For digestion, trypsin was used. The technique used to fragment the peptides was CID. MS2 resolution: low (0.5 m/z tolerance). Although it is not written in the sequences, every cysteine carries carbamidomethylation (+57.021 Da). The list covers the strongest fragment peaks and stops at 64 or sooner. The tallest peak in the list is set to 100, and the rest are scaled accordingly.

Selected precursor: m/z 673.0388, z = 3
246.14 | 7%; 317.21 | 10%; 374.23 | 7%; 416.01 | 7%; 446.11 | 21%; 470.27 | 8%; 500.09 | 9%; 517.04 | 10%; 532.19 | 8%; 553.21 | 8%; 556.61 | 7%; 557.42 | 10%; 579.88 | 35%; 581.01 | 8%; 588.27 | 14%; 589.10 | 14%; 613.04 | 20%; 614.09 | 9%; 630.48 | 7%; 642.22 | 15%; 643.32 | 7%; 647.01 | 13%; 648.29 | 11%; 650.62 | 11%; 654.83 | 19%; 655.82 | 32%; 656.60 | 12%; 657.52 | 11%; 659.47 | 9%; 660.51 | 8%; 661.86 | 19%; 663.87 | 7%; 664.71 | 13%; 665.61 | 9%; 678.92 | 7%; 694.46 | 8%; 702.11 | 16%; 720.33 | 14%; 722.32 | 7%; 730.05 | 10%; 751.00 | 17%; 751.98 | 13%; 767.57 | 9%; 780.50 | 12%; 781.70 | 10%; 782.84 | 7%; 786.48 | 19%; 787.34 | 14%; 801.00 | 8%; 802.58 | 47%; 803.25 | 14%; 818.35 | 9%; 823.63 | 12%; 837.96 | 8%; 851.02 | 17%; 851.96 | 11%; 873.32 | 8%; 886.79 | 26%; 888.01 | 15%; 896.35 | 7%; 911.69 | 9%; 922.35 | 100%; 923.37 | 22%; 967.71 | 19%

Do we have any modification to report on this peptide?
Yep: oxidation on M12.

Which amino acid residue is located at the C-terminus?
R (arginine).

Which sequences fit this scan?
RQAQFLLAAIQM(ox)IAEAAR, very strong

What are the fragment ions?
{"246.14": "y(2)", "317.21": "y(3)", "446.11": "y(4)", "630.48": "y(6)", "751.00": "b(13)^2", "767.57": "y(14)^2", "786.48": "b(14)^2", "851.02": "b(15)^2", "886.79": "b(16)^2", "922.35": "b(17)^2"}

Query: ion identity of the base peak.
The annotation at m/z 922.35 is b(17)^2, which stands for the first 17 residues (RQAQFLLAAIQMIAEAA), charge 2+.

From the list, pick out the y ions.
y2, y3, y4, y6 and y14.

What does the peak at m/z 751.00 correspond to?
The peak at m/z 751.00 is assigned to b(13)^2, which represents the first 13 residues (RQAQFLLAAIQMI), charge 2+.